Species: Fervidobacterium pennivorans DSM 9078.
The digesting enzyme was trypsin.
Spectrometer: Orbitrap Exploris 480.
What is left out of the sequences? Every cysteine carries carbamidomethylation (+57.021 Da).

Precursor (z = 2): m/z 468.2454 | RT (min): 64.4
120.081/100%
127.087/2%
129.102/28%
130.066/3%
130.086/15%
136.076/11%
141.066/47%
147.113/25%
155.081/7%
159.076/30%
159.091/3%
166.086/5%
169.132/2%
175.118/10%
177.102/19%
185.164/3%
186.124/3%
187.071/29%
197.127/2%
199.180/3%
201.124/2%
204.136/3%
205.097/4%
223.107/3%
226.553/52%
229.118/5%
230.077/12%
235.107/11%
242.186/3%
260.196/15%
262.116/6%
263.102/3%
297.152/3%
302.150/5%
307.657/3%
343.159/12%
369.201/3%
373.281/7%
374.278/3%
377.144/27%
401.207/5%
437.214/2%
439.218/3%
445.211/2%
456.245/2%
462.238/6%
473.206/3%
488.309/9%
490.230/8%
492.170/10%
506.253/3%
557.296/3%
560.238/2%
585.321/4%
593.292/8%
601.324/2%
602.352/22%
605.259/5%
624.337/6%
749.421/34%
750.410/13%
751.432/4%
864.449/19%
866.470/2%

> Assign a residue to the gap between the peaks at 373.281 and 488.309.
That is a gap of 115.028, so it matches aspartate (D) (residue mass 115.027).

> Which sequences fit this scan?
ADFNDLLK
Assignment confidence: secure
Also possible: none in contention

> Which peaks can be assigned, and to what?
y1 +K (147.11); y2 +L (260.20); y3 +L (373.28); y4 +D (488.31); y5 +N (602.35); y6 +F (749.42); y7 +D (864.45); b2 +AD (187.07); y1-H2O (129.10); y1-NH3 (130.09); y2-H2O (242.19); y5-NH3 (585.32); a2 (159.08); int DL-CO (201.12); int DL (229.12); int ND (230.08); int DF-CO (235.11); int FN (262.12); int DF (263.10); int NDL (343.16); int DFN (377.14); int NDLL (456.25); int FNDL (490.23); int DFND (492.17); imm(F) (120.08)

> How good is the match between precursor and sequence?
Theoretical m/z 468.2453; mass error +0.3 ppm.